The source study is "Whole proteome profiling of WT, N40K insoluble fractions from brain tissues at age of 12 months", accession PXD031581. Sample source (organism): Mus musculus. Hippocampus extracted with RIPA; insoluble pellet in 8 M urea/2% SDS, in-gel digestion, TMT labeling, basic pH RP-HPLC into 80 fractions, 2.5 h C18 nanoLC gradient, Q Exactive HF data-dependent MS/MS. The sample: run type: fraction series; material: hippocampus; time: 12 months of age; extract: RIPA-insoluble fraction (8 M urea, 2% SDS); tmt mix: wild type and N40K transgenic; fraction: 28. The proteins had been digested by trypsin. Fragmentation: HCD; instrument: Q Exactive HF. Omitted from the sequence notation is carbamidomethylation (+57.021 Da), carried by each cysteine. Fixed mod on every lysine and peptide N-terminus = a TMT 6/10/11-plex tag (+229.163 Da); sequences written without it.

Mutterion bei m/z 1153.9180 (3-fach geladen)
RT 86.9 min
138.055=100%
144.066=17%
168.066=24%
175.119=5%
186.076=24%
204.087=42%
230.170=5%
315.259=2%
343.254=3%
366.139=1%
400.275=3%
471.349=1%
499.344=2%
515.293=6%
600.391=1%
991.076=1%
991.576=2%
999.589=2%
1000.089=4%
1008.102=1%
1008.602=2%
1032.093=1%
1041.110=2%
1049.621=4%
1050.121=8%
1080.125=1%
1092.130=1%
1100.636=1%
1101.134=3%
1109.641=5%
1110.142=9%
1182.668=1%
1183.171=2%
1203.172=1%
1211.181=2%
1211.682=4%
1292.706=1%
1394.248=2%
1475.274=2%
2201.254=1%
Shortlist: {"LGVTN[Glycan:HexNAc4Hex3Fuc1]ASLVLFRPGSVR": "strong, 90%"}
Mass error: +2.7 ppm
Share of listed intensity explained: 87%
Taxon: Mus musculus
Precursor neutral mass: 3458.732 Da
Ion assignments:
138.055=100% "HexNAc fragment oxonium"
144.066=17% "HexNAc fragment oxonium"
168.066=24% "HexNAc-2H2O oxonium"
175.119=5% "y1+"
186.076=24% "HexNAc-H2O oxonium"
204.087=42% "HexNAc oxonium"
230.170=5% "cleaved tag"
315.259=2% "a1+"
343.254=3% "b1+"
366.139=1% "HexHexNAc oxonium"
400.275=3% "b2+"
471.349=1% "a3+"
499.344=2% "b3+"
515.293=6% "y5+"
600.391=1% "b4+"
991.076=1% "unassigned"
991.576=2% "unassigned"
999.589=2% "unassigned"
1000.089=4% "unassigned"
1008.102=1% "Y0++"
1008.602=2% "Y0++ 13C"
1032.093=1% "unassigned"
1041.110=2% "unassigned"
1049.621=4% "unassigned"
1050.121=8% "unassigned"
1080.125=1% "unassigned"
1092.130=1% "unassigned"
1100.636=1% "unassigned"
1101.134=3% "unassigned"
1109.641=5% "Y1++"
1110.142=9% "Y1++ 13C"
1182.668=1% "Y1+Fuc++"
1183.171=2% "Y1+Fuc++ 13C"
1203.172=1% "unassigned"
1211.181=2% "Y2++"
1211.682=4% "Y2++ 13C"
1292.706=1% "unassigned"
1394.248=2% "unassigned"
1475.274=2% "unassigned"
2201.254=1% "unassigned"